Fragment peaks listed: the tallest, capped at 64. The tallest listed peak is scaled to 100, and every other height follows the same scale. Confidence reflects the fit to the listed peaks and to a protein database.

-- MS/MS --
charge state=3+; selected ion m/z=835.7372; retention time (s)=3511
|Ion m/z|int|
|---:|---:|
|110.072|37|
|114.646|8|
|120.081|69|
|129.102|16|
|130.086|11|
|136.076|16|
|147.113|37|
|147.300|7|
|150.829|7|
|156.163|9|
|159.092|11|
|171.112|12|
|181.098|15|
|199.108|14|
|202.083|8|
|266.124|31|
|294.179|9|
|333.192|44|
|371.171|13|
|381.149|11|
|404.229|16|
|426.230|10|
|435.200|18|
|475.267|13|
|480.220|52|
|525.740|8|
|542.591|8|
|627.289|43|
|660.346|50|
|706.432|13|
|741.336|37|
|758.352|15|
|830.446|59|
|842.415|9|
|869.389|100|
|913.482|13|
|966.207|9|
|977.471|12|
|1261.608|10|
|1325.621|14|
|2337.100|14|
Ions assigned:
147.113: y1
333.192: y2
404.229: y3
475.267: y4
660.346: y6
830.446: y8
1325.621: y12
266.124: b2
381.149: b3
480.220: b4
627.289: b5
741.336: b6
371.171: b6(2+)
869.389: b7
435.200: b7(2+)
129.102: y1-18
130.086: y1-17
525.740: b9-17(2+)
171.112: internal-GL
181.098: internal-PT-18
199.108: internal-PT
202.083: internal-NS
110.072: H immonium
120.081: F immonium
159.092: W immonium
Putative IDs:
  HQDVFNQPTLNSFM[+15.9949]GLGQAAWK 0.99
Precursor error: -0.4 ppm; Intensity explained: 81%; Bond coverage: 13 of 21; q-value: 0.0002; From protein: Fumarylacetoacetase (FAH, P16930); Position in protein: 58-79; Protein's organism: Homo sapiens; Observed mass: 2504.190 Da

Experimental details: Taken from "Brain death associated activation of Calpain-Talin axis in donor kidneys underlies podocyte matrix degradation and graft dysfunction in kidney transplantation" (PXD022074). Derived from Homo sapiens. The sample: run type: fraction series; material: kidney cortex biopsy, pooled; fraction: gel slice 15. The protease here was trypsin. The instrument was Q Exactive HF.